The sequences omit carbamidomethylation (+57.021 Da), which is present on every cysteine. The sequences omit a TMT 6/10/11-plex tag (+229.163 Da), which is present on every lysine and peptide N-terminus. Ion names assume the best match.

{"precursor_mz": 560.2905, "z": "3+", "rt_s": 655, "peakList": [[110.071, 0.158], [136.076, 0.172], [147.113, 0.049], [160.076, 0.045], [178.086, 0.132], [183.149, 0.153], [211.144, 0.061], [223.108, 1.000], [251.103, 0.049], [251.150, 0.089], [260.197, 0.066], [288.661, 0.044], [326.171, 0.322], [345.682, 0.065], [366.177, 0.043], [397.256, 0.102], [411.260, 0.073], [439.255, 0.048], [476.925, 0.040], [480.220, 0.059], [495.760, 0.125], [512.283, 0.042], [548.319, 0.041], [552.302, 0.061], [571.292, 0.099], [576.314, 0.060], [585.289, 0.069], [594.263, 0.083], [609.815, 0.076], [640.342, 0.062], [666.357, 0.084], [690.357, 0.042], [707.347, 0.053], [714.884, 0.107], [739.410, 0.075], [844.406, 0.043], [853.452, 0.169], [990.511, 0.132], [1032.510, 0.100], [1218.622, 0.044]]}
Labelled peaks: -
Peptide matches: no reliable match
Measured neutral mass: 1677.850 Da

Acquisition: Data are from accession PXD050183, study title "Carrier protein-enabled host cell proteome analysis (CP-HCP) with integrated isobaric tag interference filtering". The biological source of the sample is Escherichia coli. The sample was digested using trypsin. The spectra come from Orbitrap Fusion, and fragmentation was by HCD.